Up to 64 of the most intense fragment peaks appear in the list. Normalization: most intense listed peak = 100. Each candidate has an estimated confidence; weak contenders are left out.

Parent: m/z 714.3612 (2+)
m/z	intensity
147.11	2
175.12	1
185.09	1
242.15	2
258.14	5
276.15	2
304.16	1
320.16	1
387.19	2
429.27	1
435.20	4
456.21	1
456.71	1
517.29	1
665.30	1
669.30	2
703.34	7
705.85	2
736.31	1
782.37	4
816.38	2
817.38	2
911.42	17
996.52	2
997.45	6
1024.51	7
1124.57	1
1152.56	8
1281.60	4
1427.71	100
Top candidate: RYDSFIELQEK (prob. 99%)
Mods: none
Molecular formula: C64H98N16O21
Theoretical neutral mass: 1426.7092 Da
Explained intensity: 84%
Cleavages seen: 7 of 10
Protein: Phenylalanine--tRNA ligase beta subunit (FARSB, Q9NSD9)
Location: 135-145
Observed mass: 1426.708 Da
Specificity: one end was not made by the enzyme
Stretches of unproven order: R1-D3, S4-F5
Interpreted peaks: 147.11 is y1; 258.14 is y2-H2O; 276.15 is y2; 387.19 is y3-NH3; 435.20 is b3; 456.21 is b7^2; 456.71 is b7^2 M+1; 517.29 is y4; 669.30 is b5; 782.37 is b6; 911.42 is b7; 1024.51 is b8; 1124.57 is a9; 1152.56 is b9; 1281.60 is b10; 1427.71 is precursor

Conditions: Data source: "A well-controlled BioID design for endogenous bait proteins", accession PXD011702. The sample material stems from Homo sapiens. Sample details: strain: HCT116; material: cells; treatment: doxorubicin and biotin; dose: doxorubicin 1 µM; biotin 50 µM; time: 24 h; medium: McCoy's 5A with dialyzed FBS; extract: streptavidin enrichment of biotinylated proteins. Enzyme used for proteolysis: trypsin. The instrument in this experiment was Q Exactive. Multiply charged fragments may be listed at their singly charged m/z, since the data were charge-deconvoluted.